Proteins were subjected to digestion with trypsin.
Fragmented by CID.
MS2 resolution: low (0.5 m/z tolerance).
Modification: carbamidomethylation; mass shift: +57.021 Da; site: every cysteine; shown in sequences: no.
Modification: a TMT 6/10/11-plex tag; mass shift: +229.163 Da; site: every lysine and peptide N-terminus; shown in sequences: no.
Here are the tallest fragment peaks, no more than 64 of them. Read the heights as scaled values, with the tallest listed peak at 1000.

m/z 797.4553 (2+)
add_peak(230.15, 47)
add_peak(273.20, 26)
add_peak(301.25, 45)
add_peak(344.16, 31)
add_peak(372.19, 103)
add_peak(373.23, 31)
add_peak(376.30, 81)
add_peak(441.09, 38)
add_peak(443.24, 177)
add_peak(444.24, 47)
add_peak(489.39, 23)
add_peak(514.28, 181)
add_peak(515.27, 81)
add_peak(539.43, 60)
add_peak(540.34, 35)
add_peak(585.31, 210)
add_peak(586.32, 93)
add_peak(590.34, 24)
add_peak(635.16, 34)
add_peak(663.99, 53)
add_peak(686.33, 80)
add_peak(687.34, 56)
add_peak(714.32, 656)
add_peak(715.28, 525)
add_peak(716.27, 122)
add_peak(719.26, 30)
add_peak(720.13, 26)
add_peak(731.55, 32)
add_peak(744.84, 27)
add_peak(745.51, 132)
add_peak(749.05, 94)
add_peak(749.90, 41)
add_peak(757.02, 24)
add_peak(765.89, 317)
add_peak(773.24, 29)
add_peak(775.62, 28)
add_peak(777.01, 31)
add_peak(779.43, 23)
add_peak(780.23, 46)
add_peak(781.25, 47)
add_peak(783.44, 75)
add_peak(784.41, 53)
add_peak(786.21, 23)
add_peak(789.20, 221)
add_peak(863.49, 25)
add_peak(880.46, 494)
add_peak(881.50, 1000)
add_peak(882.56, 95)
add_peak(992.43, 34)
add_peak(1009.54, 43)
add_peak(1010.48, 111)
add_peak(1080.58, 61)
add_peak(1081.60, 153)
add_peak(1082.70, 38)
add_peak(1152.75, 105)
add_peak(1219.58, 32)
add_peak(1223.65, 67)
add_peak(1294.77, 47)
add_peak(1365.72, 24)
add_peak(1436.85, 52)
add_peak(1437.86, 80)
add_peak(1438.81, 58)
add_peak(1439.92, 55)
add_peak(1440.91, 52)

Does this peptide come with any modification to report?
The answer is no.

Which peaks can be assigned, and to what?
[(714.32, "b(6)"), (880.46, "y(5)"), (585.31, "b(5)"), (514.28, "b(4)"), (443.24, "b(3)"), (372.19, "b(2)"), (586.32, "b(5) isotope"), (376.30, "y(1)"), (515.27, "b(4) isotope"), (686.33, "y(3)"), (783.44, "y(4)"), (1080.58, "y(7)"), (539.43, "y(2)"), (444.24, "b(3) isotope"), (301.25, "b(1)"), (1009.54, "y(6)"), (992.43, "y(6)-NH3"), (344.16, "a(2)"), (373.23, "b(2) isotope"), (273.20, "a(1)"), (863.49, "y(5)-NH3")]

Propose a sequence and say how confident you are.
AAAAAEPPFYK (99%)